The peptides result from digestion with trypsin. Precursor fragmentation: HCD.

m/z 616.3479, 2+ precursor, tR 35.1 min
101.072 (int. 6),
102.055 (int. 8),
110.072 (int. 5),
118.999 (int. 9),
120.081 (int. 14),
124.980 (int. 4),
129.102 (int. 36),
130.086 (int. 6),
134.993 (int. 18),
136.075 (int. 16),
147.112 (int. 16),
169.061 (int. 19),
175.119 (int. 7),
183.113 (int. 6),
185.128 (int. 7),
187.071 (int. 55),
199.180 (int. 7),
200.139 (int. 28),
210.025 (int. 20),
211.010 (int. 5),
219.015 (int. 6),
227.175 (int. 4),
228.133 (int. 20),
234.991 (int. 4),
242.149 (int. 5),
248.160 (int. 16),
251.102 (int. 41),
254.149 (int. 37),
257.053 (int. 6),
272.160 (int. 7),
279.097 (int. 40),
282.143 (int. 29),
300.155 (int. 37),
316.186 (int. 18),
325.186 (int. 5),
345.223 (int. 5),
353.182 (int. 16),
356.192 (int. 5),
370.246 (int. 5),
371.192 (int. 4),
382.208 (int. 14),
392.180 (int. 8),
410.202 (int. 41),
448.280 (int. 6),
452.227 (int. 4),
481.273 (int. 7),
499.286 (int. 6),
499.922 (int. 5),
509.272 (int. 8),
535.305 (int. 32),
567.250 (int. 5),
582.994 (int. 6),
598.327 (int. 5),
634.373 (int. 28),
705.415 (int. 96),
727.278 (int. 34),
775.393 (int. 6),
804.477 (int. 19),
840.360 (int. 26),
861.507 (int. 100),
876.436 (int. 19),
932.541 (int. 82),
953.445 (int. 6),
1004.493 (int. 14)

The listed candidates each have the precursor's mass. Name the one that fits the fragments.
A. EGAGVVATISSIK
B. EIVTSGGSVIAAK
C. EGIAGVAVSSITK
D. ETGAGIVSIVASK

C, i.e. EGIAGVAVSSITK. The matched b and y ions number 2 for A, 1 for B, 13 for C and 1 for D.

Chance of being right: 0.99
Marked peaks:
- y9, 861.51
- y7, 705.42
- y10, 932.54
- b2, 187.07
- b5-H2O, 410.20
- b3, 300.16
- y1-H2O, 129.10
- y5, 535.31
- b3-H2O, 282.14
- y6, 634.37
- int. AGV, 228.13
- y8, 804.48
- b2-H2O, 169.06
- y1, 147.11
- b4-H2O, 353.18
- y2, 248.16
- b6-H2O, 509.27
- a1, 102.06
- a3, 272.16
- int. IA, 185.13
- y4, 448.28
- y1-NH3, 130.09
- b7, 598.33
- int. GIA, 242.15
- b4, 371.19